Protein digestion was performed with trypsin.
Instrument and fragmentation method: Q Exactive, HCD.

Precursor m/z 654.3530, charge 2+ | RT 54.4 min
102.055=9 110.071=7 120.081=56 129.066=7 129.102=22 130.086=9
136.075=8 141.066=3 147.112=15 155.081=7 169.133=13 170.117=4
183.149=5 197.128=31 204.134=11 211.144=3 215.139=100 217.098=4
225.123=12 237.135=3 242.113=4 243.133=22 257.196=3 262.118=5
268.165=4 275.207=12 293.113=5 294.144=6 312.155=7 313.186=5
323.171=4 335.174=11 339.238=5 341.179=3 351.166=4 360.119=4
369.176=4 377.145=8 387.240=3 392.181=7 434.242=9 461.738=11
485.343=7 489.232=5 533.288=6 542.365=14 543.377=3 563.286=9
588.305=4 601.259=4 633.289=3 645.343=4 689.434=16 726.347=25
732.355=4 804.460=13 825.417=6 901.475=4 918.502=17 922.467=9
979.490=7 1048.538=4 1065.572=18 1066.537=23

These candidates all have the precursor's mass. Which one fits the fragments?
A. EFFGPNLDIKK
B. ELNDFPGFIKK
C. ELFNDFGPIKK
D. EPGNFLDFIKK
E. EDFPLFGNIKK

Choice C, ELFNDFGPIKK. Count the b and y ions that match: 2 for A, 6 for B, 10 for C, 2 for D and 2 for E.

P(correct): 0.99
Peak annotations: 102.055: a1; 120.081: immonium F; 129.102: y1-18; 130.086: y1-17; 147.112: y1; 155.081: int(GP); 183.149: int(PI-28); 211.144: int(PI); 215.139: a2; 225.123: b2-18; 243.133: b2; 257.196: y2-18; 262.118: int(FN); 268.165: int(GPI); 275.207: y2; 339.238: int(PIK); 377.145: int(FND); 485.343: y4; 533.288: y9^2+; 542.365: y5; 601.259: b5-18; 645.343: prec-18^2+; 689.434: y6; 804.460: y7; 901.475: y8-17; 918.502: y8; 1048.538: y9-17; 1065.572: y9